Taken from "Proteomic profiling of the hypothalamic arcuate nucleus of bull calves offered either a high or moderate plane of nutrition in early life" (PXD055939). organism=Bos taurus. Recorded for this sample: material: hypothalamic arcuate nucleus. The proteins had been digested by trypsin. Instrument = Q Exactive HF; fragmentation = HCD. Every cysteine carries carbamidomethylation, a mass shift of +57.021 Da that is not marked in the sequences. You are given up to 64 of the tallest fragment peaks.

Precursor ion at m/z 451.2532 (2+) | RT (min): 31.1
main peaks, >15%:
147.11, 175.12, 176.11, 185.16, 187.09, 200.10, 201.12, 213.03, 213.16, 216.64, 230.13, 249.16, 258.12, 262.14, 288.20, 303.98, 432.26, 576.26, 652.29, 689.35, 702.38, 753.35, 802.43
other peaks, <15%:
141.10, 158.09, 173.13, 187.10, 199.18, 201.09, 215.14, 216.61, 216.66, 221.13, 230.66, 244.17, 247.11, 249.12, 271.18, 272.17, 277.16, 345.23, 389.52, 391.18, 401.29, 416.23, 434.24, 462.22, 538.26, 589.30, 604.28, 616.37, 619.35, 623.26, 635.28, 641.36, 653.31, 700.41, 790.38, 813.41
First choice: VLLNAEDK
Certainty: 99%
Not ruled out: none
Modified residues: none | Calculated monoisotopic mass: 900.4916 Da | Bonds covered: 7 of 7 | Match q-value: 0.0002 | Protein match: Vacuolar protein sorting-associated protein 33B (VPS33B, Q2HJ18) | Species: Bos taurus | Neutral mass: 900.492 Da | Residues the ladder does not order: none
Fragment ions: y1 = 147.11, y2 = 262.14, y3 = 391.18, y4 = 462.22, y5 = 576.26, y6 = 689.35, y7 = 802.43, b2 = 213.16, a2 = 185.16